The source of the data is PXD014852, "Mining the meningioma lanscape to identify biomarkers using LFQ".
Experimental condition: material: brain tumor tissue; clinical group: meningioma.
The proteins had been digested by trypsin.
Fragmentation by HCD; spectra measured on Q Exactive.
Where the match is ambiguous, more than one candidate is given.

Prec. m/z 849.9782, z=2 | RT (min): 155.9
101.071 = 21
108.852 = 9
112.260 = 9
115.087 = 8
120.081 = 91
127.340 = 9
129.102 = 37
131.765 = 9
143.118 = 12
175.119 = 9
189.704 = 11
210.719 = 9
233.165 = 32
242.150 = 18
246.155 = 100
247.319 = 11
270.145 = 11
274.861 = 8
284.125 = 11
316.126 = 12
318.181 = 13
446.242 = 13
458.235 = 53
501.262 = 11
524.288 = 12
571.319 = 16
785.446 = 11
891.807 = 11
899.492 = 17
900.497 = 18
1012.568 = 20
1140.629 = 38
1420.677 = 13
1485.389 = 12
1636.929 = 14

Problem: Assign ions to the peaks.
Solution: 175.119 -> y1 +R, 246.155 -> y2 +A, 458.235 -> y4 +PD, 571.319 -> y5 +L, 785.446 -> y7 +TI, 899.492 -> y8 +N, 1012.568 -> y9 +L, 1140.629 -> y10 +Q, 446.242 -> b4, 233.165 -> a2, 242.150 -> internal LQ, 284.125 -> internal PDA, 101.071 -> imm Q, 120.081 -> imm F, 900.497 -> y8 13C

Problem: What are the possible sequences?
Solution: FLQGIQLNTILPDAR - very high

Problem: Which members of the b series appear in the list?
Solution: b4.